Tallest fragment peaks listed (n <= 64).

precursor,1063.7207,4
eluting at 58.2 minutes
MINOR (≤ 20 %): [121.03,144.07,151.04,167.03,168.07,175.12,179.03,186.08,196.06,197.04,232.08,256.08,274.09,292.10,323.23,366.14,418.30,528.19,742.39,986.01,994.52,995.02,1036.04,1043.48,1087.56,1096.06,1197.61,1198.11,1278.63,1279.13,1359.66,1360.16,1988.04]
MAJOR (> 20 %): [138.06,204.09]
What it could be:
1) [TMTpro]-LANLTQGEDQYYLR plus an N-glycan near 2264 Da; its composition is open (90%)
Peak assignments:
* 138.06 = HexNAc fragment oxonium
* 144.07 = HexNAc fragment oxonium
* 168.07 = HexNAc-2H2O oxonium
* 175.12 = y1
* 186.08 = HexNAc-H2O oxonium
* 204.09 = HexNAc oxonium
* 366.14 = HexHexNAc oxonium
* 418.30 = b1
* 528.19 = Hex2HexNAc oxonium
* 742.39 = y5
* 994.52 = Y0 2+
* 995.02 = Y0 2+ isotope
* 1043.48 = y8
* 1096.06 = Y1 2+
* 1197.61 = Y2 2+
* 1198.11 = Y2 2+ isotope
* 1278.63 = Y3 2+
* 1279.13 = Y3 2+ isotope
* 1359.66 = Y4 2+
* 1360.16 = Y4 2+ isotope
* 1988.04 = Y0

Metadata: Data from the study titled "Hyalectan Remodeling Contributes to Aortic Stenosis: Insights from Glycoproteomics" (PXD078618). Source organism: Homo sapiens. Sample conditions: material: aortic valve leaflet; extract: guanidine HCl extract, glycopeptide enriched (HILIC-Z); multiplexed groups: control valve, noncalcified and calcified regions of diseased valve, pooled reference. Digestion protease: trypsin. Note that the data were acquired on Orbitrap Ascend with HCD fragmentation.